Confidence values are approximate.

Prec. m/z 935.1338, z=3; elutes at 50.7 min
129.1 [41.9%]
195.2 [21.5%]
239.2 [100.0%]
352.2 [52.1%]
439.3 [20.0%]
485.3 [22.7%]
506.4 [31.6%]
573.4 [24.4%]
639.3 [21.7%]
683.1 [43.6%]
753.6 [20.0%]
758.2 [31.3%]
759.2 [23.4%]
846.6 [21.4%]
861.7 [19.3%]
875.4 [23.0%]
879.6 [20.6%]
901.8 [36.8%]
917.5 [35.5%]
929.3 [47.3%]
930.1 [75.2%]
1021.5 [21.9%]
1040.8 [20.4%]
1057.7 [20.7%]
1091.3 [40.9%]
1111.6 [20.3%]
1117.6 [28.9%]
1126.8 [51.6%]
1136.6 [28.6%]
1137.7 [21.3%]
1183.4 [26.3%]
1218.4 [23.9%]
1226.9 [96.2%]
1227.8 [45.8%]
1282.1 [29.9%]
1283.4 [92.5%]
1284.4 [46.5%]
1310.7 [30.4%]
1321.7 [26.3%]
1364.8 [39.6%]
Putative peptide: THLSLATNEDSSLLGKDSPPTPTMYK
Confidence in the match: 90%
Mods: none
Molecular formula: C121H195N31O43S
Mass error: +1.8 ppm
Share of listed intensity explained: 55%
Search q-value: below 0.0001
Protein's organism: Mus musculus
Observed mass: 2802.380 Da
Residues whose order the peaks leave open: N8-D10, S11-L14, G15-K16, S18-T21, P22-K26
Peak annotations:
129.1 [41.9%] = y1-H2O
195.2 [21.5%] = unassigned
239.2 [100.0%] = b2
352.2 [52.1%] = b3
439.3 [20.0%] = b4
485.3 [22.7%] = unassigned
506.4 [31.6%] = unassigned
573.4 [24.4%] = unassigned
639.3 [21.7%] = y5
683.1 [43.6%] = unassigned
753.6 [20.0%] = unassigned
758.2 [31.3%] = unassigned
759.2 [23.4%] = unassigned
846.6 [21.4%] = unassigned
861.7 [19.3%] = y16^2
875.4 [23.0%] = unassigned
879.6 [20.6%] = unassigned
901.8 [36.8%] = y25^3
917.5 [35.5%] = unassigned
929.3 [47.3%] = prec-H2O^3
930.1 [75.2%] = unassigned
1021.5 [21.9%] = y9
1040.8 [20.4%] = y19^2
1057.7 [20.7%] = unassigned
1091.3 [40.9%] = y20^2
1111.6 [20.3%] = unassigned
1117.6 [28.9%] = y21-H2O^2
1126.8 [51.6%] = y21^2
1136.6 [28.6%] = y10
1137.7 [21.3%] = y10 M+1
1183.4 [26.3%] = y22^2
1218.4 [23.9%] = unassigned
1226.9 [96.2%] = y23^2
1227.8 [45.8%] = unassigned
1282.1 [29.9%] = unassigned
1283.4 [92.5%] = y24^2
1284.4 [46.5%] = unassigned
1310.7 [30.4%] = unassigned
1321.7 [26.3%] = y12
1364.8 [39.6%] = unassigned

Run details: This one is from Mus musculus. Conditions of this sample: strain: TX1072 female embryonic stem cell line or derived clone; material: embryonic stem cell nuclear extract; extract: anti-FLAG immunoprecipitation, on-bead digest. Proteolysis: trypsin. The spectra come from Orbitrap Fusion, and fragmentation was by HCD. Expect fragment mass errors of up to 0.5 m/z.